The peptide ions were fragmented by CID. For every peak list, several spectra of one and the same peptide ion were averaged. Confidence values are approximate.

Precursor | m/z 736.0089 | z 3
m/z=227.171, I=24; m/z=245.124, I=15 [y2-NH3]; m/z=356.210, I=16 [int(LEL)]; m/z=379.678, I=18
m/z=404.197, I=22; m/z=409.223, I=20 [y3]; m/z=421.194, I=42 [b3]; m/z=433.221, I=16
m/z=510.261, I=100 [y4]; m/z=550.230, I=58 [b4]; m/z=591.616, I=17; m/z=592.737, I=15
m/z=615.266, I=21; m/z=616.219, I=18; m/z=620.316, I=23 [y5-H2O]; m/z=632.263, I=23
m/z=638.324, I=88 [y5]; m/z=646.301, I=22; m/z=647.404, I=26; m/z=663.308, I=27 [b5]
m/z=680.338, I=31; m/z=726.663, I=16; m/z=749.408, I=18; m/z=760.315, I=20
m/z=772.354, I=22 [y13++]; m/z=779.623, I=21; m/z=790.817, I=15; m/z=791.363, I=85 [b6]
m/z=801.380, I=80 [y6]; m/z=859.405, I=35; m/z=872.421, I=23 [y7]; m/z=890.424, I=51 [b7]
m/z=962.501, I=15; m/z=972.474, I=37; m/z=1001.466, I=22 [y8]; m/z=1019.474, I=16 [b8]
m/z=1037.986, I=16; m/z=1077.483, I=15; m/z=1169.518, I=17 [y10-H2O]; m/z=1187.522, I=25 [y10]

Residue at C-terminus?
Arginine (R).

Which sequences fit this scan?
C[Carbamidomethyl]FLELQVEGEEAYQTFSR
Assignment confidence: confident, 99%

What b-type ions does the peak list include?
b3, b4, b5, b6, b7 and b8.

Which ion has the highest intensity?
The peak at m/z 510.261 is y4: the last 4 residues (TFSR), charge 1+.

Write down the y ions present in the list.
y3, y4, y5, y6, y7, y8, y10 and y13.

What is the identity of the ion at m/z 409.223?
m/z 409.223 is due to y3, that is, the last 3 residues (FSR), charge 1+.